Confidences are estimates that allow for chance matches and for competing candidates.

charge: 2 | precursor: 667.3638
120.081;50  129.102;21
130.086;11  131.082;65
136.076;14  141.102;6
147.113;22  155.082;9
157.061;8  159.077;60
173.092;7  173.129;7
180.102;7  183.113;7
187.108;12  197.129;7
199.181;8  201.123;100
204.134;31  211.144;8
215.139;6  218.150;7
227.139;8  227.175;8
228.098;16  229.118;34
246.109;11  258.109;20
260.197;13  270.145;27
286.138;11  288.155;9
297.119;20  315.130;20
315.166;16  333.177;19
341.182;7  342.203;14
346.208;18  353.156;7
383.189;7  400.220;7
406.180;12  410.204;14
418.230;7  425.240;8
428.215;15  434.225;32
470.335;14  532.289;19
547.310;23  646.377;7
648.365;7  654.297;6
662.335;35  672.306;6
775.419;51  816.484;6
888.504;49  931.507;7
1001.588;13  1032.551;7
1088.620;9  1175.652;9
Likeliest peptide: SASSLLLDLTEGK
Assignment confidence: high, 99%
Calculated mass: 1332.7137 Da
Matched intensity: 69%
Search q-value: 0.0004
Neutral mass: 1332.713 Da
Peaks accounted for:
* 129.102 = y1-H2O
* 130.086 = y1-NH3
* 131.082 = a2
* 147.113 = y1
* 159.077 = b2
* 173.129 = internal-SL-CO
* 183.113 = internal-SL-H2O
* 187.108 = y2-NH3
* 197.129 = internal-LT-H2O
* 199.181 = internal-LL-CO
* 201.123 = internal-SL
* 204.134 = y2
* 215.139 = internal-LT
* 227.175 = internal-LL
* 228.098 = b3-H2O
* 229.118 = internal-LD
* 246.109 = b3
* 270.145 = internal-SSL-H2O
* 288.155 = internal-SSL
* 315.130 = b4-H2O
* 315.166 = y3-H2O
* 333.177 = y3
* 342.203 = internal-LLD
* 428.215 = b5-H2O
* 434.225 = y4
* 547.310 = y5
* 662.335 = y6
* 775.419 = y7
* 888.504 = y8
* 1001.588 = y9
* 1088.620 = y10
* 1175.652 = y11

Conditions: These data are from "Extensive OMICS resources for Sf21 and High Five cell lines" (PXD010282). Species in the dataset: Spodoptera frugiperda and Trichoplusia ni. Conditions of this sample: strain: Sf21; material: cells; extract: tryptic peptides, high pH reversed-phase prefractionated; method: MaxQuant Andromeda peak list, HCD FTMS. Proteins were digested with trypsin. Multiply charged fragments may be listed at their singly charged m/z, since the data were charge-deconvoluted.